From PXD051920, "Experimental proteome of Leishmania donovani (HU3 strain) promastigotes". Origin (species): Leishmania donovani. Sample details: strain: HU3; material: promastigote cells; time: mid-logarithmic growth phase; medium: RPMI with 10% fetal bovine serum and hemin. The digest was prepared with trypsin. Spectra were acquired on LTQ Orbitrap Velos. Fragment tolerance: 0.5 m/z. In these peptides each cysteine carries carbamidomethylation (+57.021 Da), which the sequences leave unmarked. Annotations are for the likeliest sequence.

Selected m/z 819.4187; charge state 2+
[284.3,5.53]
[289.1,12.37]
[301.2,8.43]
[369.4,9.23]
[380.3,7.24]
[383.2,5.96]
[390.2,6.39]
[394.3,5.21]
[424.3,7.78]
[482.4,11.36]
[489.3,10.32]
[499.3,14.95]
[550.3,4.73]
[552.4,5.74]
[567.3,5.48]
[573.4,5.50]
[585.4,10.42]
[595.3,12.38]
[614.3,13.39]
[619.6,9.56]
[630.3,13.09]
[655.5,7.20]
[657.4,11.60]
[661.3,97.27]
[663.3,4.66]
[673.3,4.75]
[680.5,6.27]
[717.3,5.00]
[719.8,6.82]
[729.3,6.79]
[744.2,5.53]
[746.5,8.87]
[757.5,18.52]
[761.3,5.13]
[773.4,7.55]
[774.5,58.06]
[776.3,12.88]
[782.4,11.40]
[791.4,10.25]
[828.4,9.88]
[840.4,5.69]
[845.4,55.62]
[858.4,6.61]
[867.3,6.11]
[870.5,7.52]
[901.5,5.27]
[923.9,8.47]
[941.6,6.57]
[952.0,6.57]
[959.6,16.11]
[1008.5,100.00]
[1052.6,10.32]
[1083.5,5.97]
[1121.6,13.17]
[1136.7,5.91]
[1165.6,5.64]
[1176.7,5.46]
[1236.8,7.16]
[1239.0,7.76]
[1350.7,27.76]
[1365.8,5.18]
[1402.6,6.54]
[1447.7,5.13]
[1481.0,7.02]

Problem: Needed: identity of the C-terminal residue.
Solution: The residue is arginine (R).

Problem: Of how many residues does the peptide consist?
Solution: The peptide has 15 residues.

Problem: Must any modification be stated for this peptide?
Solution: No, nothing to report.

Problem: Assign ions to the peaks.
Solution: 289.1 y2, 390.2 y3, 489.3 y4, 499.3 b5-H2O, 630.3 b6, 661.3 y6, 757.5 y7-NH3, 774.5 y7, 776.3 b7-NH3, 828.4 y8-NH3, 845.4 y8, 959.6 b9-H2O, 1008.5 y9, 1121.6 y10, 1350.7 y12

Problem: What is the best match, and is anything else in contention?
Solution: TSVDNIYAIGDVTNR 99%